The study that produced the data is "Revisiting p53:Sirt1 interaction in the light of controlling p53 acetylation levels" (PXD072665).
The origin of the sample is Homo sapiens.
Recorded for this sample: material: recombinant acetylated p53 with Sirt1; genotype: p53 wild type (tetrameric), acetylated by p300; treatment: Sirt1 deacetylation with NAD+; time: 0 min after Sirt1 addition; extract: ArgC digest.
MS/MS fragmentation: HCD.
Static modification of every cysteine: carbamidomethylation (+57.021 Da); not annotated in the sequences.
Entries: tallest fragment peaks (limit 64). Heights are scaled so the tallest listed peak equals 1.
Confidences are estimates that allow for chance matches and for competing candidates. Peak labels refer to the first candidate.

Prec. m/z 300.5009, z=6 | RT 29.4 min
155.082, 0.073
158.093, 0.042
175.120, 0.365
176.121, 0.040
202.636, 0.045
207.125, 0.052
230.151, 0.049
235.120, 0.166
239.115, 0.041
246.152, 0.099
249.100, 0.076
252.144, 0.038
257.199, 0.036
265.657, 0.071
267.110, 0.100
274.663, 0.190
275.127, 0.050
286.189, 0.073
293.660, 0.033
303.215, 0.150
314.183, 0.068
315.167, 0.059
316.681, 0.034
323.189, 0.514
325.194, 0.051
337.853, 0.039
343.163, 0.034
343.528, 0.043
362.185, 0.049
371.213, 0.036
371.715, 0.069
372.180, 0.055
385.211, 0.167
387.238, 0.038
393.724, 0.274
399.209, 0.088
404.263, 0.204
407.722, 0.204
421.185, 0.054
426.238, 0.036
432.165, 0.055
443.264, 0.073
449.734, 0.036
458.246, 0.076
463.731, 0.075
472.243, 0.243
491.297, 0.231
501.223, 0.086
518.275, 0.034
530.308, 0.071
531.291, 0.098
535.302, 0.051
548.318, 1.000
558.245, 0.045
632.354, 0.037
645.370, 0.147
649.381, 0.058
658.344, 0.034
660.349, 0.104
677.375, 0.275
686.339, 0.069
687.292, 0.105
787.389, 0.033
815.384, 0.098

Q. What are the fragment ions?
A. 155.082 PG internal; 158.093 y(1)-NH3; 175.120 y(1); 202.636 y(3)++; 207.125 PH-CO internal; 230.151 TK internal; 235.120 PH internal; 239.115 HE-CO internal; 246.152 y(4)++; 249.100 HE-H2O internal; 257.199 b(2); 265.657 y(5)-H2O++; 267.110 HE internal; 274.663 y(5)++; 275.127 HH internal; 286.189 y(2)-NH3; 303.215 y(2); 314.183 y(6)-H2O++; 315.167 b(8)+++; 323.189 y(6)++; 343.163 PGST internal; 371.715 y(7)++; 372.180 PHH internal; 385.211 b(10)+++; 387.238 y(3)-NH3; 399.209 b(7)-NH3++; 404.263 y(3); 407.722 b(7)++; 421.185 GEPH internal; 426.238 b(4)-NH3; 443.264 b(4); 463.731 b(8)-NH3++; 472.243 b(8)++; 491.297 y(4); 501.223 EPHH internal; 530.308 y(5)-H2O; 531.291 y(5)-NH3; 548.318 y(5); 645.370 y(6); 649.381 a(6); 660.349 b(6)-NH3; 677.375 b(6)

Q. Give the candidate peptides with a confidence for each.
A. KKGEPHHELPPGSTKR - 0.99